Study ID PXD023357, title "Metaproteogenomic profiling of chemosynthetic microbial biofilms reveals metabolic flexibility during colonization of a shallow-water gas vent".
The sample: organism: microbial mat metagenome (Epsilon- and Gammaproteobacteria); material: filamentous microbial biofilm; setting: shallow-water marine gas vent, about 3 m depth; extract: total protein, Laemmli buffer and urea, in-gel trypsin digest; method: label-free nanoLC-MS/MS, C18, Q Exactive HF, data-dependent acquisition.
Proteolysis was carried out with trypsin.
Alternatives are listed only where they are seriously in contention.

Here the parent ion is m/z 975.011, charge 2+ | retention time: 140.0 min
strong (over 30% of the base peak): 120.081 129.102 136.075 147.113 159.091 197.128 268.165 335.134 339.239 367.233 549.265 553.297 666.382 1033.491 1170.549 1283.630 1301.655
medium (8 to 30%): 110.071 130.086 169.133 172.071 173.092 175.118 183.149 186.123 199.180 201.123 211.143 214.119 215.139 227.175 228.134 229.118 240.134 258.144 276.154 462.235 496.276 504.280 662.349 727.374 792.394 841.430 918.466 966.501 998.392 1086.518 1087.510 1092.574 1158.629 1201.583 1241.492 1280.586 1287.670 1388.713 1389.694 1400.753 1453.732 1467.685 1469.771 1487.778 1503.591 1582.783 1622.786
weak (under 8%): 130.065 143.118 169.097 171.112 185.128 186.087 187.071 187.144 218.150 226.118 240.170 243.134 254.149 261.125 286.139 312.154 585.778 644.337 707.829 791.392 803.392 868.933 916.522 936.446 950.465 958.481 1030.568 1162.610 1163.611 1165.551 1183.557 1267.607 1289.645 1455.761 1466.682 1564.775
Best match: [+26.0157]-IGAVEGLLHNQELSWEK
Conf.: 0.60
Marked peaks:
  110.071 H immonium
  129.102 y(1)-H2O
  130.086 y(1)-NH3
  143.118 AV-CO internal
  147.113 y(1)
  159.091 W immonium
  169.133 a(2)
  171.112 AV internal
  187.071 EG internal
  197.128 b(2)
  199.180 LL-CO internal
  201.123 LS internal
  215.139 EL-CO internal
  227.175 LL internal
  228.134 GAV internal
  229.118 VE internal
  240.170 a(3)
  243.134 EL internal
  258.144 y(2)-H2O
  268.165 b(3)
  276.154 y(2)
  286.139 VEG internal
  339.239 a(4)
  367.233 b(4)
  462.235 y(3)
  496.276 b(5)
  549.265 y(4)
  553.297 b(6)
  585.778 y(9)^2
  644.337 b(12)^2
  662.349 y(5)
  666.382 b(7)
  727.374 y(12)^2
  791.392 y(6)
  841.430 y(14)^2
  916.522 b(9)
  966.501 precursor-NH3^2
  1030.568 b(10)
  1033.491 y(8)
  1158.629 b(11)
  1170.549 y(9)
  1283.630 y(10)
  1287.670 b(12)
  1400.753 b(13)
  1453.732 y(12)
  1469.771 b(14)-H2O
  1487.778 b(14)
  1564.775 y(13)-H2O
  1582.783 y(13)